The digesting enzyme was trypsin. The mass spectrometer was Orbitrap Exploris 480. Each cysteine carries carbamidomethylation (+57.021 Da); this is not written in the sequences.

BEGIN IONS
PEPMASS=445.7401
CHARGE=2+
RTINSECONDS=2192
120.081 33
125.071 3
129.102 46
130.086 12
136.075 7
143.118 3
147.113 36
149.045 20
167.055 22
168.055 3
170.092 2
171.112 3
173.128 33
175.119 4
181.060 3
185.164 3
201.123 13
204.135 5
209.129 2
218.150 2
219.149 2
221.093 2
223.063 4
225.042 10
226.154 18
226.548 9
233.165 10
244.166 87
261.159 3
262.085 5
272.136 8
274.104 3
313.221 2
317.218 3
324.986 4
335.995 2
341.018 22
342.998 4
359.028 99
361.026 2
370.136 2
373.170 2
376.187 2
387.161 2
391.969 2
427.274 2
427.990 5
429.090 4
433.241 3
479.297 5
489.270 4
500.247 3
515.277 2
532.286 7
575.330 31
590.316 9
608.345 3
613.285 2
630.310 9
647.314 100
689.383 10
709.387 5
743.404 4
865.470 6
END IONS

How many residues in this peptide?
7 residues in total.

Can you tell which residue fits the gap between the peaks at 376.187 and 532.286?
A residue mass of 156.101, that of arginine (R), matches the observed gap of 156.099.

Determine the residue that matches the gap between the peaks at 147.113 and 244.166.
The spacing comes out at 97.053. That corresponds to proline (P), residue mass 97.053.

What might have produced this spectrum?
FLDRDPK
Assignment confidence: firm

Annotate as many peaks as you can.
647.314: b5
244.166: y2
129.102: y1-H2O
147.113: y1
120.081: F immonium
226.154: y2-H2O
130.086: y1-NH3
233.165: a2
532.286: b4
743.404: y6
261.159: b2
500.247: int LDRD
387.161: int DRD
376.187: b3